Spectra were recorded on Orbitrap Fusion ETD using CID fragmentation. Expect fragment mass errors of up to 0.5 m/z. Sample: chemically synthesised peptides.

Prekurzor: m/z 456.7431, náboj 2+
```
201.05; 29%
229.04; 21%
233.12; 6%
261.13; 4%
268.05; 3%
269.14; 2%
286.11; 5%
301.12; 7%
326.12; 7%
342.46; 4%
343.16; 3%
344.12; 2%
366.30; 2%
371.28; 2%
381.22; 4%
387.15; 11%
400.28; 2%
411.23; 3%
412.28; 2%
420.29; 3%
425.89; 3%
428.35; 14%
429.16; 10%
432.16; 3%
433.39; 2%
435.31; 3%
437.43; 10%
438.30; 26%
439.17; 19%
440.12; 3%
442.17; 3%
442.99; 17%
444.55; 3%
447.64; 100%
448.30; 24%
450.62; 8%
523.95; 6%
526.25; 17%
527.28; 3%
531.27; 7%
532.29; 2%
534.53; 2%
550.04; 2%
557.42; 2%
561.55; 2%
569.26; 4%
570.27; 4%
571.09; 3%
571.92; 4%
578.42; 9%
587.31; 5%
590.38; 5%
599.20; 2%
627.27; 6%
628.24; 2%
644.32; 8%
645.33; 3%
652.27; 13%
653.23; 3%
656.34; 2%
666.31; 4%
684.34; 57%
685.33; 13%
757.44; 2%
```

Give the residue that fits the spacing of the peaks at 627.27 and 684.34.
The gap equals 57.07 and corresponds to glycine (G), which has a residue mass of 57.02.

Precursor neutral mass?
Neutral mass = 2 × (m/z − 1.00728) = 911.472 Da.

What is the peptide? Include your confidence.
* DLGTSLGHL, probability 99%

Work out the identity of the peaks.
447.64 [parent-H2O++] | 684.34 [y7] | 201.05 [a2] | 229.04 [b2] | 526.25 [y5] | 685.33 [y7 isotope] | 387.15 [b4] | 644.32 [b7] | 326.12 [y3] | 627.27 [y6] | 286.11 [b3] | 587.31 [b6] | 666.31 [y7-H2O] | 569.26 [b6-H2O] | 268.05 [b3-H2O] | 527.28 [y5 isotope] | 645.33 [b7 isotope] | 628.24 [y6 isotope]

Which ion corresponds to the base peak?
Peak at m/z 447.64, assigned parent-H2O++: the whole peptide after loss of water.

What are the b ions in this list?
b2, b3, b4, b6 and b7.